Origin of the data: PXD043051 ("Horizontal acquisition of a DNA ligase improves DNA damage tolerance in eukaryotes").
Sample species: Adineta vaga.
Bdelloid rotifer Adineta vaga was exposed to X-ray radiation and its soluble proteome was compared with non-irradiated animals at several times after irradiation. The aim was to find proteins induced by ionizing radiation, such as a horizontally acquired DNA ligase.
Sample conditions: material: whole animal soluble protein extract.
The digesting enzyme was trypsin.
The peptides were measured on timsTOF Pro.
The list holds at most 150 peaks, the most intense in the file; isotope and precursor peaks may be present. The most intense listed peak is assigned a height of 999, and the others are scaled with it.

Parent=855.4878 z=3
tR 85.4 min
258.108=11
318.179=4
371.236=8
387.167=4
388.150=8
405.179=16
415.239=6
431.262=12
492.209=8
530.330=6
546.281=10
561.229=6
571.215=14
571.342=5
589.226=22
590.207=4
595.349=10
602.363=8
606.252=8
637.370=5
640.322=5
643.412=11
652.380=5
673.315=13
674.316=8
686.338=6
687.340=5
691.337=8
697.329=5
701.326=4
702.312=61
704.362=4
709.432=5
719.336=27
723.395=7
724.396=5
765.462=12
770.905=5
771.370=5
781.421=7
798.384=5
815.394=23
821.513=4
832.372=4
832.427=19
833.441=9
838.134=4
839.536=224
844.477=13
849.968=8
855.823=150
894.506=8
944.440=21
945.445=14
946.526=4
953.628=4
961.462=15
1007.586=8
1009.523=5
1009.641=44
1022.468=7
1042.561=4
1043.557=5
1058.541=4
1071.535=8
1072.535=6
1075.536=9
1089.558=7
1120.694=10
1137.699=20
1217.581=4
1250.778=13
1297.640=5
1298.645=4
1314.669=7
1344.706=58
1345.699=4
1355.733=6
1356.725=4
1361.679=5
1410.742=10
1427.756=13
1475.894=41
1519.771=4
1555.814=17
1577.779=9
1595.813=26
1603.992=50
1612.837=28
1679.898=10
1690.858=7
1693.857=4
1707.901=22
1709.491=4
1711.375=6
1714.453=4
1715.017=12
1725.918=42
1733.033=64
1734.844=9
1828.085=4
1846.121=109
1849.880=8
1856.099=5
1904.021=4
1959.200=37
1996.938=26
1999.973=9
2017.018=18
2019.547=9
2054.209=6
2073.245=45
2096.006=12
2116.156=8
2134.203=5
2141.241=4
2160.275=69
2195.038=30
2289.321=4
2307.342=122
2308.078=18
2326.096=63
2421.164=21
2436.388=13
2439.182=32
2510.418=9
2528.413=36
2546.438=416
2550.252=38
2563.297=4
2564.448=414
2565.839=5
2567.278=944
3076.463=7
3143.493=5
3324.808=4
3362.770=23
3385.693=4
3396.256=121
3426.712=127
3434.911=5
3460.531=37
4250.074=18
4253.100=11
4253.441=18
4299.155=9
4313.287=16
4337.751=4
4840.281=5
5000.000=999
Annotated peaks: b2 at 258.108, y3 at 318.179, b3-H2O at 387.167, b3-NH3 at 388.150, b3 at 405.179, y4 at 431.262, b4 at 492.209, y5 at 530.330, b5-NH3 at 589.226, b5 at 606.252, PQLQGI internal at 637.370, y6 at 643.412, a6 at 691.337, b6-H2O at 701.326, b6-NH3 at 702.312, b6 at 719.336, b7-NH3 at 815.394, b7 at 832.427, y8 at 839.536, b8-NH3 at 944.440, b8-NH3 isotope at 945.445, b8 at 961.462, y10 at 1009.641, b9 at 1089.558, y11 at 1137.699, y12 at 1250.778, b11-NH3 at 1297.640, b11-NH3 isotope at 1298.645, b11 at 1314.669, b12 at 1427.756, y14 at 1475.894, b13 at 1555.814, b14-NH3 at 1595.813, y15 at 1603.992, b14 at 1612.837, b15-H2O at 1707.901, y16-H2O at 1715.017, b15 at 1725.918, y16 at 1733.033, y17 at 1846.121, b17-H2O at 1904.021, y18 at 1959.200, y19 at 2073.245, b19 at 2134.203, y20 at 2160.275, y21-H2O at 2289.321, y21 at 2307.342, y22 at 2436.388, p at 2564.448
Interpretation: QEFSNLLEKPQLQGIPVLVLGNK
Confidence: 99%
PTMs: none; Calculated monoisotopic mass: 2563.4374 Da; Error: +1.6 ppm; Explained intensity: 32%; Neutral mass: 2563.442 Da
Another precursor seems to contribute: VIMAMPYDTPVPGFNNNVVNTLR, charge 3, m/z 854.76; its peaks: b4 at 415.239, b5 at 546.281, y5 at 602.363, b9 at 1022.468, y9 at 1043.557, y12 at 1344.706, y18 at 2017.018